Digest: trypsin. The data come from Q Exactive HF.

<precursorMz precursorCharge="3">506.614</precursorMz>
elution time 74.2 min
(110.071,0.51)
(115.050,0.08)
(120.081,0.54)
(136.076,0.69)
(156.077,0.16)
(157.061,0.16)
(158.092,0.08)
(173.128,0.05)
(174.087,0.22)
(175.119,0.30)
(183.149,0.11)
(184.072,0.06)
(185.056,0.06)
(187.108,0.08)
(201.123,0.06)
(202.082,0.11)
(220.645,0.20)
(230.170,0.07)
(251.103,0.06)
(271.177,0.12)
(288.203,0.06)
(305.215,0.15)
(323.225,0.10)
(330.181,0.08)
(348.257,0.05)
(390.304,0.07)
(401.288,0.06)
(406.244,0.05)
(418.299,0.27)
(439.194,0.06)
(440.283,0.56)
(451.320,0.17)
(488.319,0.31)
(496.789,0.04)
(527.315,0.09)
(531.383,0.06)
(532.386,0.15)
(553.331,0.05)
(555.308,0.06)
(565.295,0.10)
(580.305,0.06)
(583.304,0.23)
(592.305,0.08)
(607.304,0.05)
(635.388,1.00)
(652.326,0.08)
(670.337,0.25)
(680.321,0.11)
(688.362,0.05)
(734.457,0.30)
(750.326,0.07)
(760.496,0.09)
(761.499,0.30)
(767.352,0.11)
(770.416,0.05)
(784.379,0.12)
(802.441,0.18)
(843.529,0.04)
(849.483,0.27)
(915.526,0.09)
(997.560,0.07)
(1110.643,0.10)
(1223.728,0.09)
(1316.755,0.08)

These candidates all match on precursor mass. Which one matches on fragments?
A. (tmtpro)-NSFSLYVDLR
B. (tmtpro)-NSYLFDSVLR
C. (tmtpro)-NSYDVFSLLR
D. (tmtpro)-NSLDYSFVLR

C, namely (tmtpro)-NSYDVFSLLR. Compare the matched b and y ions: 2 for A, 3 for B, 8 for C and 2 for D.

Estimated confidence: 99%
Fragment ions: 120.081 immonium F | 136.076 immonium Y | 158.092 y1-NH3 | 175.119 y1 | 271.177 y2-NH3 | 288.203 y2 | 305.215 tag ion | 401.288 y3 | 488.319 y4 | 635.388 y5 | 652.326 b3-NH3 | 734.457 y6 | 767.352 b4-NH3 | 784.379 b4 | 849.483 y7